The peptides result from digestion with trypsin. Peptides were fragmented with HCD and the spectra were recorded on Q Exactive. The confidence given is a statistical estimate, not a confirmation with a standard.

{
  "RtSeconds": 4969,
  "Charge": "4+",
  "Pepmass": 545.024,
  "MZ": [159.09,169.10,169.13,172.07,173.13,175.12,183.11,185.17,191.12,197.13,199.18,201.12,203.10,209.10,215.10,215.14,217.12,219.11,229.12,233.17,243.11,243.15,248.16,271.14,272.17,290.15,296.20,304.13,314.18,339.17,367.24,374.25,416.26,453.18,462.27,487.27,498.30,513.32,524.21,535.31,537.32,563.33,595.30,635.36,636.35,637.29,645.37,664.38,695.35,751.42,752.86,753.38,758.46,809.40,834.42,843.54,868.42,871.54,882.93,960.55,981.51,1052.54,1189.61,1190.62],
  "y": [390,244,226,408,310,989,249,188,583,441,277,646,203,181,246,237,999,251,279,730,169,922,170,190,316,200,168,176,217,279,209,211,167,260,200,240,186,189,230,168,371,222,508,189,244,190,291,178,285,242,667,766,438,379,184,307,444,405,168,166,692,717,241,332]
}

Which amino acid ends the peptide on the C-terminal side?
Arginine, written R.

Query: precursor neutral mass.
2176.067 Da, found by subtracting 1.00728 from the m/z and multiplying the difference by 4.

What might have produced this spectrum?
- GGGVAAFIDAEHALDSEYAKR [very high, 99%]

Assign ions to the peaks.
y1 175.12 | a4 243.15 | y9 1052.54 | y8 981.51 | y13(2+) 752.86 | y10(2+) 595.30 | y7 868.42 | b3 172.07 | y14(2+) 809.40 | y4 537.32 | y10 13C 1190.62 | y12(2+) 695.35 | int DAEH 453.18 | y10 1189.61 | y3 374.25 | int AAF 290.15 | b4 271.14 | y15(2+) 882.93